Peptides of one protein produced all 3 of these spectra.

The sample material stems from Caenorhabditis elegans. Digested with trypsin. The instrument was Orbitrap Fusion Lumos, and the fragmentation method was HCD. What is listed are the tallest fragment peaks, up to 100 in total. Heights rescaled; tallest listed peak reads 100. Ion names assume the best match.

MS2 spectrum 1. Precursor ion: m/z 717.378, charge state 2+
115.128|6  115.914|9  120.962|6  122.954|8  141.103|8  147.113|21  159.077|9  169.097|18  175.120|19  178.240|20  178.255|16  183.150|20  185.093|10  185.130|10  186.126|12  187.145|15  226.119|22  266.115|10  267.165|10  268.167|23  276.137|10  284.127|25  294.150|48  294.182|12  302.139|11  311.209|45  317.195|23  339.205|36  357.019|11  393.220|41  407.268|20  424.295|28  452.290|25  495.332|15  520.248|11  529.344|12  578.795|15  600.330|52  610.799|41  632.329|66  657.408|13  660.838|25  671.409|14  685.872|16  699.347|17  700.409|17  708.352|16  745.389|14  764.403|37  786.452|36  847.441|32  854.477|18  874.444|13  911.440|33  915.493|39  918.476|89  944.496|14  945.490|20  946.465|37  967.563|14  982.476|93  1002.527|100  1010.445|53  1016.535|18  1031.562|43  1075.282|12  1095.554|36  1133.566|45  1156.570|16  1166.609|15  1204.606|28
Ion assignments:
mz,ion
147.113,y1
226.119,internal GPA
268.167,b3
294.150,y2
311.209,a4
339.205,b4
393.220,y3
424.295,a5
452.290,b5
600.330,y12-CH4SO++
632.329,y12++
660.838,y13++
764.403,y7
847.441,y8-CH4SO
911.440,y8
918.476,y9-CH4SO
982.476,y9
1031.562,y10-CH4SO
1095.554,y10
1166.609,y11
Top hit: LGPALAM(+15.99)GNTVVM(+15.99)K (99%)

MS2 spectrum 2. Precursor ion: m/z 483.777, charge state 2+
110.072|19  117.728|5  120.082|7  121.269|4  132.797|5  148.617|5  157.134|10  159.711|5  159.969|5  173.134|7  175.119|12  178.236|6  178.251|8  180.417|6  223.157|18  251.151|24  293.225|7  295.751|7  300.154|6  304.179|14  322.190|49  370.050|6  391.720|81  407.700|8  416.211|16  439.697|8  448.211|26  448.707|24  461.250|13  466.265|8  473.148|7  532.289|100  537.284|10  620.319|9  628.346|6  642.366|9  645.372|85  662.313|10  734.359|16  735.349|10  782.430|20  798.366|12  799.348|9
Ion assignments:
mz,ion
110.072,H immonium
157.134,a2
175.119,y1
223.157,internal LH-CO
251.151,internal LH
304.179,b3-H2O
322.190,b3
391.720,y7++
461.250,y4
532.289,y5
628.346,y6-NH3
645.372,y6
782.430,y7
Top hit: ALHIANATR (99%)

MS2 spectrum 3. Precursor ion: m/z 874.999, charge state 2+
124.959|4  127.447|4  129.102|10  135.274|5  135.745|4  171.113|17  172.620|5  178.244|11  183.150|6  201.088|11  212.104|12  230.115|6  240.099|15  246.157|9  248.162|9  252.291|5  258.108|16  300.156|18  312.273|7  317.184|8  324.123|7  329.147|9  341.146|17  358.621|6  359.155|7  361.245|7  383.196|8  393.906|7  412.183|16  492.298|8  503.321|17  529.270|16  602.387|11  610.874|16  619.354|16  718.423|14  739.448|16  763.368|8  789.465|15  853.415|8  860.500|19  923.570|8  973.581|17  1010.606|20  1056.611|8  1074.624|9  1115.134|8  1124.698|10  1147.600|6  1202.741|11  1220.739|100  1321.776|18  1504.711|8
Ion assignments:
mz,ion
129.102,y1-H2O
171.113,b2
201.088,internal AE
212.104,internal QT-H2O
230.115,internal QT
240.099,internal EQ-H2O
248.162,y2
258.108,internal EQ
300.156,b3
329.147,internal AEQ
341.146,internal EQT-H2O
359.155,internal EQT
361.245,y3
503.321,y5
602.387,y6
610.874,y12++
619.354,internal PLSALH
739.448,y7
923.570,y9
1010.606,y10
1220.739,y12
1321.776,y13
Top hit: VAEQTPLSALHVAALTK (99%)

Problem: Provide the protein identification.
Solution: Aldehyde dehydrogenase domain-containing protein (alh-1, Q20780).

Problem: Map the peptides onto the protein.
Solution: LGPALAMGNTVVMK (189-202), VAEQTPLSALHVAALTK (203-219), ALHIANATR (449-457).

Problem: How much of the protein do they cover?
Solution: 40 out of 510 residues (8%).